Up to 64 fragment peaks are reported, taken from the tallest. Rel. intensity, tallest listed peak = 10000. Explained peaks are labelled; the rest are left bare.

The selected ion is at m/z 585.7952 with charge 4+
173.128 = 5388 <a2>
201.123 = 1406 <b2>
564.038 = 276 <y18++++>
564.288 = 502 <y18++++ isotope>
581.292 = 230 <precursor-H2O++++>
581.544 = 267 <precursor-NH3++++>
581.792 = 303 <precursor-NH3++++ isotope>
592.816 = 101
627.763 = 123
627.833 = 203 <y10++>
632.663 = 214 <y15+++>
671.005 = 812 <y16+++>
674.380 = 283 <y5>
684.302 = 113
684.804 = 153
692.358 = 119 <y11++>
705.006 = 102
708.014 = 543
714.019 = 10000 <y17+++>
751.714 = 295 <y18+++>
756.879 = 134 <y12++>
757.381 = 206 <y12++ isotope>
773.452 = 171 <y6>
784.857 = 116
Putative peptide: SIEDRVQEEAHC(+57.02)LVEELRK
Posterior probability: 99%
Error: -1.0 ppm
Bonds covered: 9 of 18
Protein's organism: Homo sapiens
Precursor neutral mass: 2339.152 Da

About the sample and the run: The sample comes from Homo sapiens. Experimental condition: clinical group: histologically normal; time: adult; material: liver; extract: SDS-PAGE gel protein fractionation; method: gel fractionation, LTQ Orbitrap Velos; fraction: 09. Digestion protease: trypsin. The method of fragmentation was HCD.